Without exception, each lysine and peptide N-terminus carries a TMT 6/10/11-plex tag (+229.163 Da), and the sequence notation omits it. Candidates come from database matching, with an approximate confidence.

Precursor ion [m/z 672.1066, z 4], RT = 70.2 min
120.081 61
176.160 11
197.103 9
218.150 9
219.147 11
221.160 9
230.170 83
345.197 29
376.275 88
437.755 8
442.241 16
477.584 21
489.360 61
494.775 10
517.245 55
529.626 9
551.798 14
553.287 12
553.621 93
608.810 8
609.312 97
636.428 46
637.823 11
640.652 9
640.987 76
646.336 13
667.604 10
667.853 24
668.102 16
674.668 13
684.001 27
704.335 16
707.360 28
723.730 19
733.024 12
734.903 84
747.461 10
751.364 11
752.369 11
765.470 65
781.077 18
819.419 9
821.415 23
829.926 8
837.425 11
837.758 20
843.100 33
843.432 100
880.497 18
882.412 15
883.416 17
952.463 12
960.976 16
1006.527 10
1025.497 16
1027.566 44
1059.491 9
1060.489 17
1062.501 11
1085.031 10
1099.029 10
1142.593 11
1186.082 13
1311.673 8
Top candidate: DGDKNNDGRIDFDEFLK - 99%
Molecular formula: C109[13C]12H188N27[15N]3O38
Mass error: -1.5 ppm
Matched intensity: 74%
Backbone bonds with an ion: 15 of 16
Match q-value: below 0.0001
Precursor neutral mass: 2684.397 Da
What each peak is:
120.081 61 imm F
176.160 11 none
197.103 9 none
218.150 9 none
219.147 11 none
221.160 9 none
230.170 83 whole tag
345.197 29 b1
376.275 88 y1
437.755 8 b4^2
442.241 16 internal-DGRI
477.584 21 b9^3
489.360 61 y2
494.775 10 b5^2
517.245 55 b3
529.626 9 none
551.798 14 b6^2
553.287 12 none
553.621 93 b11^3
608.810 8 none
609.312 97 b7^2
636.428 46 y3
637.823 11 b8^2
640.652 9 none
640.987 76 b13^3
646.336 13 none
667.604 10 precursor-H2O^4
667.853 24 precursor-NH3^4
668.102 16 precursor-NH3^4 13C
674.668 13 none
684.001 27 b14^3
704.335 16 none
707.360 28 b9-NH3^2
723.730 19 y14^3
733.024 12 b15^3
734.903 84 y10^2
747.461 10 y4-H2O
751.364 11 none
752.369 11 none
765.470 65 y4
781.077 18 y16^3
819.419 9 none
821.415 23 b11-NH3^2
829.926 8 b11^2
837.425 11 none
837.758 20 none
843.100 33 none
843.432 100 none
880.497 18 y5
882.412 15 none
883.416 17 none
952.463 12 b13-NH3^2
960.976 16 b13^2
1006.527 10 none
1025.497 16 b14^2
1027.566 44 y6
1059.491 9 none
1060.489 17 none
1062.501 11 none
1085.031 10 none
1099.029 10 b15^2
1142.593 11 y7
1186.082 13 none
1311.673 8 none

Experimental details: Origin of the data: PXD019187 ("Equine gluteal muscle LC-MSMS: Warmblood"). The sample under study is from Equus caballus. Recorded for this sample: strain: Warmblood; material: gluteus medius muscle; mixed groups: myofibrillar myopathy and control horses in one TMT10 set; extract: RIPA buffer protein extract, tryptic peptides. Peptides were produced with trypsin as the protease. MS/MS acquired on Q Exactive HF.